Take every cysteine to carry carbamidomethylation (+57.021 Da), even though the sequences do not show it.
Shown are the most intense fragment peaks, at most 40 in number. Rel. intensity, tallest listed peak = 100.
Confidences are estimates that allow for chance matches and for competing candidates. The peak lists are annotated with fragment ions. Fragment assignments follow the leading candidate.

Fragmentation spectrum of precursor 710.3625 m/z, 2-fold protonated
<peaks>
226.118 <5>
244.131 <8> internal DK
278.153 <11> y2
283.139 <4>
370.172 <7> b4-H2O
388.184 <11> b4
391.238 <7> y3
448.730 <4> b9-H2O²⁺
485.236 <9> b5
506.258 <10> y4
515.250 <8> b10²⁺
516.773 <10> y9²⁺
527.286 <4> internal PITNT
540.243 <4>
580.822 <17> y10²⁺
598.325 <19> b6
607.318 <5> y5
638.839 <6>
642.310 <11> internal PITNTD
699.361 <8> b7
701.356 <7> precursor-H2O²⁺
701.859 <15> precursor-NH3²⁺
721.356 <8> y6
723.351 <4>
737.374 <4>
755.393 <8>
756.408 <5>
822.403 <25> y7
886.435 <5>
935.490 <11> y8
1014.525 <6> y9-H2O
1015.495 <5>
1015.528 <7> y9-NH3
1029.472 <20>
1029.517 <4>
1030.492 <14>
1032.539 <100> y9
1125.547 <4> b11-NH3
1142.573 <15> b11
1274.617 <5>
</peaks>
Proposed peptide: SGDKPITNTDLMK
Assignment confidence: almost certain
Formula: C59H102N16O22S
Error: +2.1 ppm
Explained intensity: 79%
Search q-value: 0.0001
Residues whose order the peaks leave open: S1-D3, M12-K13

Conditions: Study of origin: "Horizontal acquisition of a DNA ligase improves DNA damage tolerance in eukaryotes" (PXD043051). Sample from Adineta vaga. Conditions of this sample: material: whole animal soluble protein extract. Proteolysis was carried out with trypsin. Instrument of acquisition: timsTOF Pro.